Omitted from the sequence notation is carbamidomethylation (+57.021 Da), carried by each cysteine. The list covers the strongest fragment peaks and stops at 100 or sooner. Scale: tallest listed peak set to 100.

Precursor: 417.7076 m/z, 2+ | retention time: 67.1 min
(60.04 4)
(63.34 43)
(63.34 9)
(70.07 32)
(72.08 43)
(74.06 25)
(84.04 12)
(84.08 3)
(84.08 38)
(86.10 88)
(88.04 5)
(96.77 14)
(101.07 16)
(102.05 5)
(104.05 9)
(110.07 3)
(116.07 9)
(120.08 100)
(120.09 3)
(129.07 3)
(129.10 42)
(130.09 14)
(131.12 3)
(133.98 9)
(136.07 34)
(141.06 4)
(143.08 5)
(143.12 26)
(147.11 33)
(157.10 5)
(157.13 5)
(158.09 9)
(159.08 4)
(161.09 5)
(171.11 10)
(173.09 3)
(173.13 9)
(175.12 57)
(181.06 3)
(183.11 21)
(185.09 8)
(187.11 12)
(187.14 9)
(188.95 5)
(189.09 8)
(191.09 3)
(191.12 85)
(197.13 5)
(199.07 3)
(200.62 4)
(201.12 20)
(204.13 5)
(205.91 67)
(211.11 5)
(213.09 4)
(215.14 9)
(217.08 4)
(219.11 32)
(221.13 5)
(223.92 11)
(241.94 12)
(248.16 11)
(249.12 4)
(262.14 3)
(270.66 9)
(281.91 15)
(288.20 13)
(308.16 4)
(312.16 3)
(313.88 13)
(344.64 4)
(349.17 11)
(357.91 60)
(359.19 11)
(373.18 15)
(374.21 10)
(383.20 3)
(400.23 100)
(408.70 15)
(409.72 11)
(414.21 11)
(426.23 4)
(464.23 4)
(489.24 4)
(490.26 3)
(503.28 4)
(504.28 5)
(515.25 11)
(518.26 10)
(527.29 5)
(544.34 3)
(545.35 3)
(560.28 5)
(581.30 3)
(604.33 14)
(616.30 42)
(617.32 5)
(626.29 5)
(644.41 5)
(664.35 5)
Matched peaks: 70.07 immonium P, 74.06 immonium T, 84.04 immonium Q-NH3, 88.04 immonium D, 101.07 immonium Q, 120.08 immonium F, 158.09 y1-NH3, 175.12 y1, 191.12 a2, 219.11 b2, 249.12 y4-H2O²⁺, 373.18 y6-H2O²⁺, 383.20 y3-NH3, 400.23 y3, 408.70 parent-H2O²⁺, 515.25 y4, 616.30 y5
Call: AFTDPQR - confident, 98%
PTMs: none
Theoretical neutral mass: 833.4032 Da
Error: -3.0 ppm
Matched intensity: 36%
Bond coverage: 4 of 6
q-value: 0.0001
Observed mass: 833.401 Da
Stretches of unproven order: A1-F2, P5-Q6

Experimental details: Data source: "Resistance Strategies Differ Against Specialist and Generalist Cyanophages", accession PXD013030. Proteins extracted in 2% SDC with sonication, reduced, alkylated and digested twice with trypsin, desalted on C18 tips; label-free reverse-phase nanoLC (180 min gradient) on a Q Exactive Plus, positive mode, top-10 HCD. Recorded for this sample: organism: Synechococcus; treatment: cyanophage infection. The protease here was trypsin. For these spectra the fragmentation method was HCD.